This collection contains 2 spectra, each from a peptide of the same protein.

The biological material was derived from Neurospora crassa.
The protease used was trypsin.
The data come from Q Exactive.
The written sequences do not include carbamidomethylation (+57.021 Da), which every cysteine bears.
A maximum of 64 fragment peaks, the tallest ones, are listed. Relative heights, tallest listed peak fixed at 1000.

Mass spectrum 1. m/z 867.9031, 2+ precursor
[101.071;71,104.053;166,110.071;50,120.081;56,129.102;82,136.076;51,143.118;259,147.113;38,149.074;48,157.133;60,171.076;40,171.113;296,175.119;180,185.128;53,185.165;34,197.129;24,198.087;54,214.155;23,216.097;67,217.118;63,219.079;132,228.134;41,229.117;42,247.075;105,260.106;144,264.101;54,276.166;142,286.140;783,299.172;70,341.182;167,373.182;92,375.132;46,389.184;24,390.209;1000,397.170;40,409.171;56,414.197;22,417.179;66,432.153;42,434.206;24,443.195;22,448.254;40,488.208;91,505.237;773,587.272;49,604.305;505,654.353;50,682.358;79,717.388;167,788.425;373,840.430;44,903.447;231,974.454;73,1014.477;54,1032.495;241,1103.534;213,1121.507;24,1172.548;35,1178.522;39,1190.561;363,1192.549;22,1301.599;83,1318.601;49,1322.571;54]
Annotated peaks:
* 101.071 = immonium Q
* 104.053 = immonium M
* 143.118 = a2
* 157.133 = internal-AI-CO
* 171.113 = b2
* 175.119 = y1
* 185.128 = internal-AI
* 198.087 = internal-QS-H2O
* 216.097 = internal-QS
* 219.079 = internal-DM-CO
* 229.117 = internal-LD
* 247.075 = internal-DM
* 260.106 = internal-MQ
* 276.166 = y2
* 286.140 = b3
* 373.182 = y3-NH3
* 375.132 = internal-DMQ
* 389.184 = a4
* 390.209 = y3
* 417.179 = b4
* 488.208 = y4-NH3
* 505.237 = y4
* 587.272 = y5-NH3
* 604.305 = y5
* 717.388 = y6
* 788.425 = y7
* 903.447 = y8
* 1014.477 = y9-H2O
* 1032.495 = y9
* 1103.534 = y10
* 1172.548 = y11-H2O
* 1190.561 = y11
* 1301.599 = y12-NH3
Possible peptides:
1) GLDMQSAEDAIVN[Deamidated]NTR	fairly high

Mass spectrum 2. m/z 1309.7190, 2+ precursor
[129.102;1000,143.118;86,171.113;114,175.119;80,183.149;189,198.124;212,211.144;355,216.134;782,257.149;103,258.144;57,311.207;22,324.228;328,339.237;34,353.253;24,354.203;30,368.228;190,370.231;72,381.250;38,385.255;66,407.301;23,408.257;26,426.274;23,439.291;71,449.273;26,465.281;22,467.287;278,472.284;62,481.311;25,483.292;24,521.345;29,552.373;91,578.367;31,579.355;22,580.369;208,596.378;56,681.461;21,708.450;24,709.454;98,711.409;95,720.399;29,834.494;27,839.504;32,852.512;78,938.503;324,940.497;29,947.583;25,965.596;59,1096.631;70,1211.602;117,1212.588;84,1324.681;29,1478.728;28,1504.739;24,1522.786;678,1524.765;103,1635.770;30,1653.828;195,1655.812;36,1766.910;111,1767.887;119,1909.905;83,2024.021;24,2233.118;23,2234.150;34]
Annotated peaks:
* 143.118 = a2
* 171.113 = b2
* 175.119 = y1
* 258.144 = b3
* 324.228 = internal-PLL
* 339.237 = internal-KPL
* 368.228 = b4-H2O
* 370.231 = internal-LLE[Methyl]
* 385.255 = y3
* 465.281 = b5-H2O
* 467.287 = internal-PLLE[Methyl]
* 472.284 = y4
* 483.292 = b5
* 578.367 = b6-H2O
* 579.355 = b6-NH3
* 580.369 = internal-PLLE[Methyl]L
* 596.378 = b6
* 681.461 = a7
* 709.454 = b7
* 711.409 = internal-PLLE[Methyl]LM
* 720.399 = y6
* 834.494 = b8-H2O
* 852.512 = b8
* 938.503 = y8
* 947.583 = b9-H2O
* 965.596 = b9
* 1096.631 = b10
* 1211.602 = y11
* 1324.681 = y12
* 1522.786 = y14
* 1653.828 = y15
* 1766.910 = y16
* 2234.150 = b21
Possible peptides:
1) GLSKPLLE[Methyl]LMPTLGTDAFTFSPIR	fairly high

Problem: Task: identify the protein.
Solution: Thiamine thiazole synthase (NCU06110, Q1K6I4).

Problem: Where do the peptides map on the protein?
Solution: GLSKPLLELMPTLGTDAFTFSPIR (35-58), GLDMQSAEDAIVNNTR (275-290).

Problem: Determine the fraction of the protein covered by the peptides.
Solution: The protein has 344 residues and they cover 40 of them (12%).